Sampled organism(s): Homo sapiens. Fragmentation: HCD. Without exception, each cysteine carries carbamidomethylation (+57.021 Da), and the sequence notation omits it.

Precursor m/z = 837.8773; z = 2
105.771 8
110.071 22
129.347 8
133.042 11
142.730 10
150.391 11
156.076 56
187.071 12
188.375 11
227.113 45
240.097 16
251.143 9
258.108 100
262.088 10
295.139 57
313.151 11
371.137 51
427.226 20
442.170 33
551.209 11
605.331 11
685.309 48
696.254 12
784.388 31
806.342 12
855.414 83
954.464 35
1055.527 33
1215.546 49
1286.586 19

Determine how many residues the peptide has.
Number of residues: 16.

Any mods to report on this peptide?
None to report.

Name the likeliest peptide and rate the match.
EGAMACTVAVEESIAH 99%

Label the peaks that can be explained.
{"y1+": 156.076, "y2+": 227.113, "y4+": 427.226, "y6+": 685.309, "y7+": 784.388, "y8+": 855.414, "y10+": 1055.527, "y11+": 1215.546, "y12+": 1286.586, "b2+": 187.071, "b3+": 258.108, "b3-H2O+": 240.097, "b4-H2O+": 371.137, "b5-H2O+": 442.170, "imm(H)": 110.071, "imm(C(cam))": 133.042}

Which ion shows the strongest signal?
That peak, m/z 258.108, is b3+: the first 3 residues (EGA), charge 1+.

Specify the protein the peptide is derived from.
NADPH-dependent 3-demethoxyubiquinone 3-hydroxylase, mitochondrial (COQ7, Q99807), residues 132 to 147.

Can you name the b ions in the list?
b2 and b3.